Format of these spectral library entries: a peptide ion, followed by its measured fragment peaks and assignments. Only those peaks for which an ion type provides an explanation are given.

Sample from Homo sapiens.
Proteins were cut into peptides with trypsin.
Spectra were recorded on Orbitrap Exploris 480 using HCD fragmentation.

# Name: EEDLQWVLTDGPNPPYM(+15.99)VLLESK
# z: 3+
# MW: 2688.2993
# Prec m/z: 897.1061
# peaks
596.818 100 = y10^2
1192.628 89 = y10
1095.574 29 = y9
234.145 22 = y2
801.341 19 = b6
900.411 19 = b7
1128.628 18 = y10-64
702.366 13 = y12^2
356.109 11 = b3-18
895.456 11 = y16^2
363.187 11 = y3
564.819 11 = y10-64^2
159.092 11 = W immonium
212.103 11 = int. PN
838.913 11 = y15^2
374.119 10 = b3
615.262 9 = b5
469.193 9 = b4-18
476.272 8 = y4
589.357 8 = y5
548.291 8 = y9^2
487.203 8 = b4
129.102 6 = y1-18
147.113 6 = y1
1013.495 6 = b8
730.877 6 = y13^2
597.253 6 = b5-18
315.146 5 = int. QW
872.413 4 = a7
1031.578 4 = y9-64
783.331 4 = b6-18
241.082 4 = b2-18
399.239 4 = int. WVL
136.076 4 = Y immonium
998.524 4 = y8
Assignment confidence: near certain